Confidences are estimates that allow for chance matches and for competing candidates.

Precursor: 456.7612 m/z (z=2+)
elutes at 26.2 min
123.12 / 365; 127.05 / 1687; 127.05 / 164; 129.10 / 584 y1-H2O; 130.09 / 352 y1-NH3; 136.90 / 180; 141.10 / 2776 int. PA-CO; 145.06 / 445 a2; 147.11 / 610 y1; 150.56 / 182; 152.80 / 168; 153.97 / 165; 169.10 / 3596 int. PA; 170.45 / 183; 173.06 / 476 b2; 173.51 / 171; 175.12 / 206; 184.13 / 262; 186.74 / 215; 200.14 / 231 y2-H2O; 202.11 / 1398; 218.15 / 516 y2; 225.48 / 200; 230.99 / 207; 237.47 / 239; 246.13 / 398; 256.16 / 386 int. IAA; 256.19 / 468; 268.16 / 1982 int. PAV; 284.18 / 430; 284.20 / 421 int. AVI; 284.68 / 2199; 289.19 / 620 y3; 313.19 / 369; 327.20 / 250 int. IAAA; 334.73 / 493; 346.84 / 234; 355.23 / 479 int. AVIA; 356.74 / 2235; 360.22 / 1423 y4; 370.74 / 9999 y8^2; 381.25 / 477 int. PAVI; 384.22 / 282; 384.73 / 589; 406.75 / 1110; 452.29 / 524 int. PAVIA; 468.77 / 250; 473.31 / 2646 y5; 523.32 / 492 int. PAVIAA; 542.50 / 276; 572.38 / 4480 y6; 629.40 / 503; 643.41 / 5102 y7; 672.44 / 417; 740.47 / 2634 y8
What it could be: {"GDPAVIAAAK": "99%"}
Modifications: none; Molecular formula: C40H69N11O13; Monoisotopic mass: 911.5076 Da; Error: +0.2 ppm; Share of listed intensity explained: 72%; Cleavages seen: 8 of 9; Protein match: Serine hydroxymethyltransferase (glyA, A0A2K8UBH2); Organism: Candidatus Thiodictyon

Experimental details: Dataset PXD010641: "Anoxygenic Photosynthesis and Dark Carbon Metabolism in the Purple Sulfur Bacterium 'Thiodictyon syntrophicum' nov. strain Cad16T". Taxonomy: Candidatus Thiodictyon syntrophicum str. Cad16. Sample details: strain: Cad16T; genome: GCA_002813775.1; material: cells from in situ dialysis bag culture; medium: autotrophic Pfennig's medium II; setting: Lake Cadagno chemocline, in situ. The peptides come from proteins digested with trypsin. Spectra were acquired by HCD fragmentation; the instrument was Q Exactive.